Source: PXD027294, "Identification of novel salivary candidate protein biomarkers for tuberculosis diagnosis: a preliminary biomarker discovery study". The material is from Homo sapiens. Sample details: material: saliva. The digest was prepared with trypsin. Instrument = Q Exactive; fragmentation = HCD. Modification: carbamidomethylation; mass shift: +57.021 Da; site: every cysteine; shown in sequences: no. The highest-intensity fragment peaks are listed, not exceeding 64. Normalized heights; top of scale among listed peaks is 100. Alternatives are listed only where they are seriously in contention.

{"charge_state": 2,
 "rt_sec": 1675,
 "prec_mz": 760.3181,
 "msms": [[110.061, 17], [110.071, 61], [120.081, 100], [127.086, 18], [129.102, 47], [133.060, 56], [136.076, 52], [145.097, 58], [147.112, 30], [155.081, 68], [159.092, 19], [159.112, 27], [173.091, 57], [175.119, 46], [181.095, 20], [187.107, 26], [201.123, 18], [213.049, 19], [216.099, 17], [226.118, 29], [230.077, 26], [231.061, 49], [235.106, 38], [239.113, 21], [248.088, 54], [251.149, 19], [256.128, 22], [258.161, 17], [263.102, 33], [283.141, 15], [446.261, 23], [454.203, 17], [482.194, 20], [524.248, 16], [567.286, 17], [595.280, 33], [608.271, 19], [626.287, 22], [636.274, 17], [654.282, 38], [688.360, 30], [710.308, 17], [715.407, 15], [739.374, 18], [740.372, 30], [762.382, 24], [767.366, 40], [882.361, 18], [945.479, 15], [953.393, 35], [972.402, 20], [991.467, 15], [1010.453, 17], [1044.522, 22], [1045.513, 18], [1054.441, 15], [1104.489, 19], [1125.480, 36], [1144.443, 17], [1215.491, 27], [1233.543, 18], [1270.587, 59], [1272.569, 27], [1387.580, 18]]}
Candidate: ATAGDTHLGGEDFDN
Estimated probability: 99%
Other contenders: none found
Calculated mass: 1518.6223 Da
Cleavages seen: 7 of 14
Cleavage: one end was not made by the enzyme
Stretches of unproven order: A1-T2, A3-H7, G9-E11
Peak labels: y1 at 133.060, y2 at 248.088, b2 at 173.091, b7 at 654.282, b8 at 767.366, b11 at 1010.453, b12 at 1125.480, b14 at 1387.580, y2-H2O at 230.077, y2-NH3 at 231.061, b2-H2O at 155.081, b3-H2O at 226.118, b4-H2O at 283.141, b7-H2O at 636.274, a2 at 145.097, a7 at 626.287, a8 at 739.374, DF-CO internal at 235.106, TH internal at 239.113, HL internal at 251.149, DF internal at 263.102, imm H at 110.071, imm F at 120.081